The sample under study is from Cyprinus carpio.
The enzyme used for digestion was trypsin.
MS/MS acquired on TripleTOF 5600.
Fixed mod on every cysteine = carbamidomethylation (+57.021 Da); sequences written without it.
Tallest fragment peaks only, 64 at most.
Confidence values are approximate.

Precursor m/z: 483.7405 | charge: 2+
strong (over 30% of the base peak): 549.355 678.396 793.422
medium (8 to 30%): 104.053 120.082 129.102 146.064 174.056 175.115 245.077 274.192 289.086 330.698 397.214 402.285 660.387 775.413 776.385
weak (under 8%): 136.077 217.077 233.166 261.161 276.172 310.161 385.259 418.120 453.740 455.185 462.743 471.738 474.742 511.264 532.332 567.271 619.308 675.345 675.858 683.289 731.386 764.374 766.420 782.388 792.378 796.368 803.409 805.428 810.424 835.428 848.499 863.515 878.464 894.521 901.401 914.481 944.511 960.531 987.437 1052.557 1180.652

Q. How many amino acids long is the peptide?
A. Number of residues: 7.

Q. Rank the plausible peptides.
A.
- [+42.0106]-MDEFKVR	99%

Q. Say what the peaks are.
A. immonium M 104.053, immonium F 120.082, a1 146.064, b1 174.056, y1 175.115, internal-DE 245.077, y2 274.192, internal-FK 276.172, b2 289.086, y5-H2O++ 330.698, y3-NH3 385.259, y6++ 397.214, y3 402.285, b3 418.120, precursor-H2O++ 474.742, y4-NH3 532.332, y4 549.355, y5-H2O 660.387, y5 678.396, y6-H2O 775.413, y6-NH3 776.385, y6 793.422